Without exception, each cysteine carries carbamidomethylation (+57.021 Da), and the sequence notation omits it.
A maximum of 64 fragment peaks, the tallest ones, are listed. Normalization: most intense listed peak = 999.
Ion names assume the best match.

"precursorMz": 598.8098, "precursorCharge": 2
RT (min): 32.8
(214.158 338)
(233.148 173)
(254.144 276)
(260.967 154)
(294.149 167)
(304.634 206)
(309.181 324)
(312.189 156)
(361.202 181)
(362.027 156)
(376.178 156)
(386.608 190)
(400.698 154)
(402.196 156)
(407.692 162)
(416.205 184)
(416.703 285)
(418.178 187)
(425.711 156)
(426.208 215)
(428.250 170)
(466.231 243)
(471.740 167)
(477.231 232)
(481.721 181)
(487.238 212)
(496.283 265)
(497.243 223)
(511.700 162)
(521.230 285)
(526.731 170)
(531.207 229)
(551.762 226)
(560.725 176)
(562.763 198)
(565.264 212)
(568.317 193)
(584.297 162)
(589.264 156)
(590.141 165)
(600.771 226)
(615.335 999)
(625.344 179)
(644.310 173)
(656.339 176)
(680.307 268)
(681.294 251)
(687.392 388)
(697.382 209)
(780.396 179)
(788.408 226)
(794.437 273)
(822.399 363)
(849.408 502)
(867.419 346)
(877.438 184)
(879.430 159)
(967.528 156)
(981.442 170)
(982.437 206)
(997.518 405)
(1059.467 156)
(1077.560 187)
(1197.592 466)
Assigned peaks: y2 = 233.148, y6 = 615.335, b7 = 780.396, b8 = 867.419, b10 = 1077.560, y3-H2O = 312.189, b5-NH3 = 565.264, b8-H2O = 849.408, a2 = 214.158
Candidates:
* QLPNEPTSPLT: 99%
Mods: none
Molecular formula: C52H85N13O19
Monoisotopic mass: 1195.6085 Da
Error: -2.9 ppm
Share of listed intensity explained: 21%
Bonds covered: 5 of 10
Measured neutral mass: 1195.605 Da
Order not shown by the fragments: Q1-E5, P6-T7

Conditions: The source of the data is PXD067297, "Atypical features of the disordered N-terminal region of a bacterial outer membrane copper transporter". Sampled organism(s): Caulobacter vibrioides NA1000. The sample: strain: NA1000; medium: PYE. The protein sample was treated with trypsin for digestion. The data come from timsTOF Pro.